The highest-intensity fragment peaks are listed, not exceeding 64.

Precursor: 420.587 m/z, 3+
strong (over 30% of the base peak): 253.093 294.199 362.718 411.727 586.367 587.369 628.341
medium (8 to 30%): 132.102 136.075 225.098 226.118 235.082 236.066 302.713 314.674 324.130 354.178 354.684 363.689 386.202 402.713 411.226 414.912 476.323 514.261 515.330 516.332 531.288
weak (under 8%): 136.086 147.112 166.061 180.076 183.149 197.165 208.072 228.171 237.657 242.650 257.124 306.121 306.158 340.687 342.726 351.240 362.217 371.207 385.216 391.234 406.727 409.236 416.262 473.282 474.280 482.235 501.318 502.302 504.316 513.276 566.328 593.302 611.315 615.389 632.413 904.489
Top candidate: KVKYLPQQQK
How sure: very high
Modifications: none
Matched intensity: 25%
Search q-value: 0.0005
Protein: Protein mono-ADP-ribosyltransferase PARP4 (PARP4, Q9UKK3)
Location: 14-23
Precursor neutral mass: 1258.739 Da
Stretches of unproven order: Y4-L5
Matched peaks:
* 628.341 = y5
* 314.674 = y5 2+
* 136.075 = Y immonium
* 414.912 = p-NH3 3+
* 514.261 = y4-NH3
* 386.202 = y3-NH3
* 531.288 = y4
* 354.178 = internal PQQ
* 385.216 = y3-H2O
* 147.112 = y1
* 306.158 = y5-NH3 2+
* 632.413 = b5
* 501.318 = b4-H2O
* 904.489 = y7
* 228.171 = b2
* 611.315 = y5-NH3
* 513.276 = y4-H2O
* 502.302 = b4-NH3
* 482.235 = internal PQQQ
* 566.328 = y9 2+
* 504.316 = internal VKYL
* 615.389 = b5-NH3
* 391.234 = internal VKY

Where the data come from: The material is from Homo sapiens. Sample details: strain: LP-1; material: cell line MHC class I immunopeptides; extract: 35% acetonitrile C18 elution. Peptides analyzed as is, no protease digest. The fragmentation method was HCD, and the measurements were made on Q Exactive.